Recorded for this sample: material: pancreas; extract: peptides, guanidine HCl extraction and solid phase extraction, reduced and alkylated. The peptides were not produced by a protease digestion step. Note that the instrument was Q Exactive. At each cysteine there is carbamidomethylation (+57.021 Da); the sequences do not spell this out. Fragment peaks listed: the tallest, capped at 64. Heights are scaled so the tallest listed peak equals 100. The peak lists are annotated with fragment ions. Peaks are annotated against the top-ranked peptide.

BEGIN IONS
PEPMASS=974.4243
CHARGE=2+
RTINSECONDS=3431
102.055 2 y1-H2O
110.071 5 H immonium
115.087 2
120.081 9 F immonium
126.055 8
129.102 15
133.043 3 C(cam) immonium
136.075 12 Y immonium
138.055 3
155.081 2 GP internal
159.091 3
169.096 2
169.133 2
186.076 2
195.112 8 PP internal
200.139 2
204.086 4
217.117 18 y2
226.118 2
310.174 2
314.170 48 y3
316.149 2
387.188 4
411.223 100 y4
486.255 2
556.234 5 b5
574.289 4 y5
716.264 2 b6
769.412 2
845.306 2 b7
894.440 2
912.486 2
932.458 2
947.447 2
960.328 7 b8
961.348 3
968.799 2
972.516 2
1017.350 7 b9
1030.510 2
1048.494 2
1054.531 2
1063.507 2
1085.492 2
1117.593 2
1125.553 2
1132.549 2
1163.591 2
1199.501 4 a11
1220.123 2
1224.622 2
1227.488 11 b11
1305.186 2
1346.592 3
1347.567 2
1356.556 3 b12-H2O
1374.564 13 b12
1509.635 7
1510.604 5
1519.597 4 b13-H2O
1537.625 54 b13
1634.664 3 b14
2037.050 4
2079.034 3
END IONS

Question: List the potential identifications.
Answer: HGMMVCEDGPIFYPPPT, near certain

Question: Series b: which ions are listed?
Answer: b5, b6, b7, b8, b9, b11, b12, b13 and b14.

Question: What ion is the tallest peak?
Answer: At m/z 411.223 the ion is y4, which denotes the last 4 residues (PPPT), charge 1+.

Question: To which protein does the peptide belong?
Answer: Ribonuclease T2-B (Rnaset2b, C0HKG6), residues 239 to 255; it is shared, with other genes numbering 1.